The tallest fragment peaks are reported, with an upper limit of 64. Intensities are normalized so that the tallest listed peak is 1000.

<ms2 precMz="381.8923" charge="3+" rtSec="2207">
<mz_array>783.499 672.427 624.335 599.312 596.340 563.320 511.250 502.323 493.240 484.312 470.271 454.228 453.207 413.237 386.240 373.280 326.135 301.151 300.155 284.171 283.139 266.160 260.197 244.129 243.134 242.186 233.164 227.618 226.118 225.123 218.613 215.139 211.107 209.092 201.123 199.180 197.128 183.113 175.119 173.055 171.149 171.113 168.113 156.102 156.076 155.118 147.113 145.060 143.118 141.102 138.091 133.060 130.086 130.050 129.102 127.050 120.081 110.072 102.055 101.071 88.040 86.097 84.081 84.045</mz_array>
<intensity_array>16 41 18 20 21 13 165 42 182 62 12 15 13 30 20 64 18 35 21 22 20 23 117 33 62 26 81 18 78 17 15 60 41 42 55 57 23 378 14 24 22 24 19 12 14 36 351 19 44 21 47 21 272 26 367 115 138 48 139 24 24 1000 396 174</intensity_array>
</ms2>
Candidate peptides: {"EVDKGLELIK": 0.99}
Modifications: none | Chemical formula: C51H90N12O17 | Monoisotopic mass: 1142.6547 Da | Precursor mass error: +0.3 ppm | Matched intensity: 70% | Backbone bonds with an ion: 5 of 9 | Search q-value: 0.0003 | Source protein: HMGL-like family protein (BG04_4046, A0A0B6ALK5) | Protein positions: 115-124 | Protein's organism: Priestia megaterium
Marked peaks:
- 86.097: immonium L/I
- 84.081: immonium K-NH3
- 129.102: y1-H2O
- 147.113: y1
- 130.086: y1-NH3
- 84.045: immonium E-H2O
- 511.250: b5-H2O
- 102.055: a1
- 260.197: y2
- 373.280: y3
- 484.312: y4-H2O
- 243.134: internal LE
- 215.139: internal LE-CO
- 201.123: a2
- 143.118: internal GL-CO
- 502.323: y4
- 211.107: b2-H2O
- 672.427: y6
- 301.151: internal DKG
- 244.129: internal DK
- 413.237: internal GLEL
- 242.186: y2-H2O
- 171.113: internal GL
- 88.040: immonium D
- 300.155: internal GLE
- 326.135: b3-H2O
- 227.618: b4-H2O++
- 624.335: b6-H2O
- 225.123: internal LE-H2O
- 783.499: y7-NH3
- 454.228: b4-H2O

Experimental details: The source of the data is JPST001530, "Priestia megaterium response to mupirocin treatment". organism=Priestia megaterium NBRC 15308 = ATCC 14581. Sample details: strain: NBRC 15308 (ATCC 14581). Digestion enzyme: trypsin. Mass spectrometer used: Q Exactive.